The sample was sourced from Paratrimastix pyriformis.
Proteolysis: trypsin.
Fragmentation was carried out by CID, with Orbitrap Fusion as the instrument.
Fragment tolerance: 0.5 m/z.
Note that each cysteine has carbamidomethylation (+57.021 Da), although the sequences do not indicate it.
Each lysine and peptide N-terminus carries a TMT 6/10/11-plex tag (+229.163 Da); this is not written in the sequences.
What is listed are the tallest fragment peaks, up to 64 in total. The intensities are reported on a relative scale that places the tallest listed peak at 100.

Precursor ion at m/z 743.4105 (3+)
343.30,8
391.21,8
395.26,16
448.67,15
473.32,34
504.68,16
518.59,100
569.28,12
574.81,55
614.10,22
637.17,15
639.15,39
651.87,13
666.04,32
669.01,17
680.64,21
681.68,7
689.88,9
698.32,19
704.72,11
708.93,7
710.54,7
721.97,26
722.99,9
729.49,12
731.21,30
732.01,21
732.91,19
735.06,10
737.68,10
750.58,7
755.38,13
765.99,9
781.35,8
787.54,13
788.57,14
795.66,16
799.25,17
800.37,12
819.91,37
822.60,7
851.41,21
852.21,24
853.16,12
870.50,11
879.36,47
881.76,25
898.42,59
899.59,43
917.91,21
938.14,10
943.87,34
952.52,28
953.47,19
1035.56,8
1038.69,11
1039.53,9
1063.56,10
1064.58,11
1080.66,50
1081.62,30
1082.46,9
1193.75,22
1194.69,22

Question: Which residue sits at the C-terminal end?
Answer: R, arginine.

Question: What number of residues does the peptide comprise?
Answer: Length: 17 residues.

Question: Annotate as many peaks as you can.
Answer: y3 at 395.26 | y5 at 637.17 | y6 at 750.58 | y7 at 851.41 | y8 at 952.52 | y9 at 1080.66 | y10 at 1193.75 | y11++ at 666.04 | y13++ at 765.99 | y16++ at 943.87 | b1 at 343.30 | b3 at 569.28 | b4 at 698.32 | b6 at 898.42 | b7 at 1035.56 | b7++ at 518.59 | b8++ at 574.81 | b9++ at 639.15 | b10++ at 689.88 | b14++ at 917.91 | b5-H2O at 781.35 | b11-H2O++ at 731.21 | b12-H2O++ at 787.54 | precursor-H2O+++ at 737.68 | b6 13C at 899.59 | y8 13C at 953.47 | y9 13C at 1081.62

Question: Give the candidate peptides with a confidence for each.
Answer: LPEETVHIQTTLLEYGR (99%)

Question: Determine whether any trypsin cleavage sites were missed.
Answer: None were missed.

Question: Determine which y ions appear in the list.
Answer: y3, y5, y6, y7, y8, y9, y10, y11, y13 and y16.